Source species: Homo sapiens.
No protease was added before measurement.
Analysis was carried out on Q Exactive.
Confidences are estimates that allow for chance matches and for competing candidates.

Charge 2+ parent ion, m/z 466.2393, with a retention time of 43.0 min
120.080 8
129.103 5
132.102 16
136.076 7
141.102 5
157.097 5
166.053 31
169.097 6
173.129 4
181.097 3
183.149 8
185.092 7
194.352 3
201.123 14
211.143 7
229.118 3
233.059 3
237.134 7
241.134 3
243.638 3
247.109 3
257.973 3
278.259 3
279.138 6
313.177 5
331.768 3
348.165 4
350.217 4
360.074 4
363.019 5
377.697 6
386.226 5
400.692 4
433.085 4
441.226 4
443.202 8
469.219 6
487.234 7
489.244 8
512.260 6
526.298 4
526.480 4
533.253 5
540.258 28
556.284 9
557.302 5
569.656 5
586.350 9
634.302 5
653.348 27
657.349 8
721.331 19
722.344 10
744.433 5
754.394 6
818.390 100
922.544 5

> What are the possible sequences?
LPSFHAIM[Oxidation] [99%]

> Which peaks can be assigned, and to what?
- y1, 166.053
- y2, 279.138
- y4, 487.234
- y5, 634.302
- y6, 721.331
- y7, 818.390
- b2, 211.143
- b6, 653.348
- y7-CH4SO, 754.394
- y7-H2O++, 400.692
- a2, 183.149
- int PS-CO, 157.097
- int PS, 185.092
- int SFHA, 443.202
- int PSFH, 469.219
- int PSFHA, 540.258
- imm F, 120.080

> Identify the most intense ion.
The m/z 818.390 peak is y7, meaning the last 7 residues (PSFHAIM), charge 1+.

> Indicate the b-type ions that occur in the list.
b2 and b6.

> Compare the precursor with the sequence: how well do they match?
Calculated m/z: 466.2389; error: +0.8 ppm.

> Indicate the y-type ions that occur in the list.
y1, y2, y4, y5, y6 and y7.